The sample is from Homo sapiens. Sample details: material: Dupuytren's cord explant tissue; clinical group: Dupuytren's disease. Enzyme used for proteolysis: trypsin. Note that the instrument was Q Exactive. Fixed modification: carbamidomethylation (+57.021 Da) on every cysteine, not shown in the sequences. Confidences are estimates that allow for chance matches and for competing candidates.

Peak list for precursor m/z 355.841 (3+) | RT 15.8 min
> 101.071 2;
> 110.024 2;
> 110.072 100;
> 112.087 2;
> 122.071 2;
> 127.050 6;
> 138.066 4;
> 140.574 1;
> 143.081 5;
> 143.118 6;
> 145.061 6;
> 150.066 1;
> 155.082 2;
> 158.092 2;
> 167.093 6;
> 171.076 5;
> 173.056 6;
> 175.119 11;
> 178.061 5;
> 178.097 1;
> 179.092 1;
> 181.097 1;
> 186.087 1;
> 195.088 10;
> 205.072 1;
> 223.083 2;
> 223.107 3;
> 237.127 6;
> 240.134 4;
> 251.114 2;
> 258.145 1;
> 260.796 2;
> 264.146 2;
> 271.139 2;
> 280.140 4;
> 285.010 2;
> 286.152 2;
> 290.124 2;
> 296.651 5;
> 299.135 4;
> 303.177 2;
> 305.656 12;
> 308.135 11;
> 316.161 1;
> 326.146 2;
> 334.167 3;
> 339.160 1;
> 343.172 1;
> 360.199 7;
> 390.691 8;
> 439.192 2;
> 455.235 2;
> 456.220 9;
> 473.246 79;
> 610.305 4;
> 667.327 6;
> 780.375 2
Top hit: DGLP[Oxidation]GHP[Oxidation]GQR, probability 90%
Molecular formula: C43H68N16O16
Matched intensity: 83%
Assigned peaks: 101.071 [imm Q], 110.072 [imm H], 112.087 [imm R-NH3], 143.081 [int P[Oxidation]G-CO], 145.061 [a2], 158.092 [y1-NH3], 167.093 [int GH-CO], 171.076 [int P[Oxidation]G], 173.056 [b2], 175.119 [y1], 186.087 [int GQ], 195.088 [int GH], 237.127 [y4^2], 251.114 [int HP[Oxidation]], 258.145 [a3], 260.796 [y7^3], 286.152 [y2-NH3], 299.135 [int P[Oxidation]GQ], 303.177 [y2], 305.656 [y5^2], 308.135 [int P[Oxidation]GH], 334.167 [y6^2], 343.172 [y3-NH3], 360.199 [y3], 390.691 [y7^2], 455.235 [y4-H2O], 456.220 [y4-NH3], 473.246 [y4], 610.305 [y5], 667.327 [y6], 780.375 [y7]